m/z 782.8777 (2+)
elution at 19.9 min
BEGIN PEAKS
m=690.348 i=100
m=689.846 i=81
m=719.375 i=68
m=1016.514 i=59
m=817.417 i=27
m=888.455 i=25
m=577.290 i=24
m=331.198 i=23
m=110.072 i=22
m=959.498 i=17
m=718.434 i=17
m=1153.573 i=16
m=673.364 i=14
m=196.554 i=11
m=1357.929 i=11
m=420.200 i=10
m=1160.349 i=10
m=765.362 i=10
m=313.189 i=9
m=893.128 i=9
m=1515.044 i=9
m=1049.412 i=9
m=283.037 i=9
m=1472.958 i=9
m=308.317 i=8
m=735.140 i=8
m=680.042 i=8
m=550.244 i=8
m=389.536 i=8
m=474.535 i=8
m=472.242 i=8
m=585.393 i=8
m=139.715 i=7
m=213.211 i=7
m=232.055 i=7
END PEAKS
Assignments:
  690.348 y16++ isotope
  689.846 y16++
  1016.514 y12
  817.417 y9
  888.455 y10
  577.290 y13++
  110.072 imm H
  959.498 y11
  1153.573 y13
  673.364 y7
  420.200 PGAHG internal
Best match: GEPGAHGAAGSP[+15.9949]GLAGSR
ID confidence: 35%
Other candidates: something unlisted (confidence 65%)
Precursor neutral mass: 1563.741 Da

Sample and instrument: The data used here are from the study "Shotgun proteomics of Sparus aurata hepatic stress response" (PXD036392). The material is from Sparus aurata. Conditions of this sample: material: liver; trial: net handling; time: 45 days. Proteolysis: trypsin. Measured on Q Exactive.